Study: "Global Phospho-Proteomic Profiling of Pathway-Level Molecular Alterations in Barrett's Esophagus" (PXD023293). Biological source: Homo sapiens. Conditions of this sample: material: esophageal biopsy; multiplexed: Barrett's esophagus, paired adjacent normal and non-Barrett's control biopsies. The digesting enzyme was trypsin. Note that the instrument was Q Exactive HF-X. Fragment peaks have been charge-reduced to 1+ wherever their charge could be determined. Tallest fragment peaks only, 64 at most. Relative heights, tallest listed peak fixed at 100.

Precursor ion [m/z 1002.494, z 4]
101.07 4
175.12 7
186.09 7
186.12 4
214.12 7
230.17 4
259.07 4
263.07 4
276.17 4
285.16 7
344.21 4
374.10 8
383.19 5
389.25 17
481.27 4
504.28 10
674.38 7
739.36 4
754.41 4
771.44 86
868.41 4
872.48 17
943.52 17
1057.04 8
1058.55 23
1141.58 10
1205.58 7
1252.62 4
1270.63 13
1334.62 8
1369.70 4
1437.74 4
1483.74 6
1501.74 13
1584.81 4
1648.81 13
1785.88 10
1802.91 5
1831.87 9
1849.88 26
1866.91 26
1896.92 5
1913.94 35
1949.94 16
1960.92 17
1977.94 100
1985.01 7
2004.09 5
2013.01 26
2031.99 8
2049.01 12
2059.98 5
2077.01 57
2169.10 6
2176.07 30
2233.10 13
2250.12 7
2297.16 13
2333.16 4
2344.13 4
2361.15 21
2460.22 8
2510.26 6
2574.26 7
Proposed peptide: [+229.1629]-NHEEEM[+15.9949]K[+229.1629]EFSNQVVGQVNVEM[+15.9949]DATPGIDLTR
Est. probability: 99%
Chemical formula: C163[13C]8H274N44[15N]2O60S2
Intensity explained: 89%
Cleavages seen: 25 of 30
Order not fixed by the main ion series: M6-E8, S10-N11, G26-I27
Interpreted peaks:
101.07 immonium Q
175.12 y_1
186.09 int GQ
186.12 y_3-18^2
214.12 int VN
230.17 whole tag
263.07 int M[+15.9949]D
276.17 y_2
285.16 int VGQ
344.21 b_1
383.19 int PGID
389.25 y_3
481.27 b_2
504.28 y_4
674.38 y_6
739.36 b_4
754.41 y_7-17
771.44 y_7
868.41 b_5
872.48 y_8
943.52 y_9
1058.55 y_10
1141.58 y_11-64
1205.58 y_11
1270.63 y_12-64
1334.62 y_12
1369.70 y_13-64
1437.74 b_8-64
1483.74 b_8-18
1501.74 b_8
1584.81 b_9-64
1648.81 b_9
1785.88 b_11-64
1849.88 b_11
1913.94 y_18-17
1949.94 a_12
1960.92 b_12-17
1977.94 b_12
2013.01 y_19-17
2049.01 a_13
2059.98 b_13-17
2077.01 b_13
2169.10 b_15-64
2176.07 b_14
2233.10 b_15
2297.16 b_16-64
2333.16 a_16
2344.13 b_16-17
2361.15 b_16
2460.22 b_17
2510.26 b_18-64
2574.26 b_18